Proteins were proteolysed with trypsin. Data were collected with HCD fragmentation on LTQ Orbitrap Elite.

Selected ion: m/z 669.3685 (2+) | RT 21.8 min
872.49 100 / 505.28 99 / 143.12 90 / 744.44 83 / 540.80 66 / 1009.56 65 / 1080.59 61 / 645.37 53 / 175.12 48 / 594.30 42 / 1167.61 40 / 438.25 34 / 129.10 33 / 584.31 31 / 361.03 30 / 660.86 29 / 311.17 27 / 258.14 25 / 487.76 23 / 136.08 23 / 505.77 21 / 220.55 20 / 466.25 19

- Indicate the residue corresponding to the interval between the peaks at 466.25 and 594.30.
  Delta = 128.05; match: glutamine (Q) (residue mass 128.06).

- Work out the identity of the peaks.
  175.12 (y1), 645.37 (y5), 744.44 (y6), 872.49 (y7), 1009.56 (y8), 505.28 (y8^2), 1080.59 (y9), 540.80 (y9^2), 1167.61 (y10), 584.31 (y10^2), 258.14 (b2), 466.25 (b4), 594.30 (b5), 311.17 (b3-18), 143.12 (a1), 438.25 (a4), 660.86 (prec-17^2)

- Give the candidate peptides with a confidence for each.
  {"(+57.02)-LSAHQVQQTLR": "probable, 85%"}

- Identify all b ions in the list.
  b2, b4 and b5.

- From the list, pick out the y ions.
  y1, y5, y6, y7, y8, y9 and y10.

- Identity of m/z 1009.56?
  m/z 1009.56 is y8: the last 8 residues (HQVQQTLR), charge 1+.

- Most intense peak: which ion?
  m/z 872.49 is identified as y7, representing the last 7 residues (QVQQTLR), charge 1+.